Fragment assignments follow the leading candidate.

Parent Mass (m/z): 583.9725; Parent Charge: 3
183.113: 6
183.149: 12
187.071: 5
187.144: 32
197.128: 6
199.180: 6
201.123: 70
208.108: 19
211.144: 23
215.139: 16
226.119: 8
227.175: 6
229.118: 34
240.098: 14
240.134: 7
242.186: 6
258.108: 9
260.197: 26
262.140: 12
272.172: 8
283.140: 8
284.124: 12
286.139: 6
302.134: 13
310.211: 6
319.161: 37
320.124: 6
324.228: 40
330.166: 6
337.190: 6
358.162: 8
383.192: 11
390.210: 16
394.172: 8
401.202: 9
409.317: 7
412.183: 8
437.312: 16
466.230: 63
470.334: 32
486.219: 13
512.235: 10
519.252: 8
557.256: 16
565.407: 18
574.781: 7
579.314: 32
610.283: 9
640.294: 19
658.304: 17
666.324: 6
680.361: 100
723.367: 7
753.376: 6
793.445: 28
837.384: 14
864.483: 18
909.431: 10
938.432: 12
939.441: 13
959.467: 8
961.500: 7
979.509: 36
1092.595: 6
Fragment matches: internal-DA 187.071; internal-TI-CO 187.144; internal-TI-H2O 197.128; a2 201.123; internal-TI 215.139; b2 229.118; internal-EQ-H2O 240.098; internal-EQ 258.108; y2 262.140; y3-NH3 302.134; y3 319.161; internal-FGD 320.124; a3 330.166; b3 358.162; internal-ATID 401.202; y4 466.230; b4 486.219; b5 557.256; y5 579.314; b6-H2O 640.294; b6 658.304; y6 680.361; b7-H2O 753.376; y7 793.445; y8 864.483; b9-H2O 939.441; y9-H2O 961.500; y9 979.509; y10 1092.595
Peptide: DLEQATIDAITLFGDK
ID confidence: 90%
Alternative assignments: -
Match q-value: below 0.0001 | From protein: Type I restriction enzyme endonuclease subunit (hsdR, Q8KBB1) | Measured neutral mass: 1748.896 Da | Order not fixed by the main ion series: D1-L2, D15-K16

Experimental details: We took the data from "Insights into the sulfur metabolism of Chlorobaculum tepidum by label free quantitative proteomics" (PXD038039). The sample material stems from Chlorobaculum tepidum TLS. Sample conditions: material: whole cell lysate; time: 20 hours post incubation. Digestion of the proteins employed trypsin. Tandem mass spectra were obtained by HCD.